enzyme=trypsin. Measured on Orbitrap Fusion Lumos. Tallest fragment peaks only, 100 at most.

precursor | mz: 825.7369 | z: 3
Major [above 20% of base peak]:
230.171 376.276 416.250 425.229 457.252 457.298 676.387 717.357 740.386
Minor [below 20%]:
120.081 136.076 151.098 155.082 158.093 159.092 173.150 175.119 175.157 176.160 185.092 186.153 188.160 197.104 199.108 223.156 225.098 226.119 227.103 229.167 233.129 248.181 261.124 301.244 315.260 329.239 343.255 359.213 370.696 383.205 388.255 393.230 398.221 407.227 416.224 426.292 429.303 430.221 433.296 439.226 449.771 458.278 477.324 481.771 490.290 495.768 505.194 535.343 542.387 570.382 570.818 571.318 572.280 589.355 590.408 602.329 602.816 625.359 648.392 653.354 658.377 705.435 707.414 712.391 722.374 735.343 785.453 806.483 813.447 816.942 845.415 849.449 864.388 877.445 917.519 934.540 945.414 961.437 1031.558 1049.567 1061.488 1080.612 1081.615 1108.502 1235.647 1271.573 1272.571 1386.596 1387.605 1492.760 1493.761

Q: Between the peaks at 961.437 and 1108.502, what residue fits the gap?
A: Observed difference: 147.065. Matching residue: phenylalanine (F). Residue mass: 147.068.

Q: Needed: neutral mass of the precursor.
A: Using (m/z − 1.00728) × 3, the mass is 2474.189 Da.

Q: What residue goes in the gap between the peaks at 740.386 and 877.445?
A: The difference is 137.059, which corresponds to histidine (H), residue mass 137.059.

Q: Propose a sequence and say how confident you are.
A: [+229.1629]-IM[+15.9949]YSHLVDYFPEYDGPQR [99%]

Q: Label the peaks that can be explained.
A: 230.171: whole tag, 457.252: y4, 676.387: b4-CH4SO, 740.386: b4, 439.226: b5++, 961.437: y8, 136.076: immonium Y, 175.119: y1, 490.290: b2, 653.354: b3, 315.260: a1, 589.355: b3-CH4SO, 343.255: b1, 430.221: b5-H2O++, 813.447: b5-CH4SO, 120.081: immonium F, 735.343: y6, 877.445: b5, 383.205: y3-NH3, 602.816: b8++, 722.374: b4-H2O, 625.359: a3, 712.391: a4, 1272.571: y10 iso1, 1387.605: y11 iso1, 1271.573: y10, 572.280: y5, 426.292: b2-CH4SO, 864.388: y7, 505.194: internal-PEYD, 1386.596: y11, 495.768: b6++, 158.093: y1-NH3, 849.449: a5, 1108.502: y9

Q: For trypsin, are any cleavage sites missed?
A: No missed sites.